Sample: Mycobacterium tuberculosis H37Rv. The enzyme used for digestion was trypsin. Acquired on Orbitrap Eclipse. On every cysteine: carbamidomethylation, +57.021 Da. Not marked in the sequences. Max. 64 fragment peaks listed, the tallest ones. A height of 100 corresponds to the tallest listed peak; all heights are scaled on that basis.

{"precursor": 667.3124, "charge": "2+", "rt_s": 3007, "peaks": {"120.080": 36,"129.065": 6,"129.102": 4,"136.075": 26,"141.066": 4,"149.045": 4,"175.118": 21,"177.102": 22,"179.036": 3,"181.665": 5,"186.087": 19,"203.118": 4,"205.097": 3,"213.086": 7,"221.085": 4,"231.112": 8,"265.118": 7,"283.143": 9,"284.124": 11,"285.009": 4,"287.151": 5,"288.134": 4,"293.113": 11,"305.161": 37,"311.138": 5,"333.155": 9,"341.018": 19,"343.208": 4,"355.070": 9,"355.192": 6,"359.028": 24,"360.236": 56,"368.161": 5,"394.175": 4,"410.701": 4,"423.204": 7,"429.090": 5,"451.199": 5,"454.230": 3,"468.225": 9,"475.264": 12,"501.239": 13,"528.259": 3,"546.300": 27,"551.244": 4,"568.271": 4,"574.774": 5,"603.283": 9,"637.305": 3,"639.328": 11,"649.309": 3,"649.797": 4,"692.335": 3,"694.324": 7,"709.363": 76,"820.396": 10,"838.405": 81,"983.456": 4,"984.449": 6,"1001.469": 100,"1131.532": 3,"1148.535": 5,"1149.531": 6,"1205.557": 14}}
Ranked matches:
1. GAGFYEYADGKR 99%
Mods: none; Formula: C60H84N16O19; Calculated monoisotopic mass: 1332.6099 Da; Share of listed intensity explained: 76%; Protein match: Probable fatty oxidation protein FadB (fadB, O53872); Position in protein: 601-612
Peaks accounted for: 120.08: F immonium | 129.07: b2 | 136.08: Y immonium | 175.12: y1 | 177.10: int(GF-CO) | 186.09: b3 | 205.10: int(GF) | 265.12: int(YE-CO) | 283.14: int(FY-CO) | 293.11: int(YE) | 305.16: a4 | 311.14: int(FY) | 333.16: b4 | 343.21: y3-NH3 | 360.24: y3 | 368.16: int(GFY) | 410.70: y7-H2O 2+ | 475.26: y4 | 501.24: y8 2+ | 546.30: y5 | 574.77: y9 2+ | 603.28: y10 2+ | 692.34: y6-NH3 | 709.36: y6 | 820.40: y7-H2O | 838.41: y7 | 983.46: y8-H2O | 984.45: y8-NH3 | 1001.47: y8 | 1148.54: y9 | 1149.53: y9 isotope | 1205.56: y10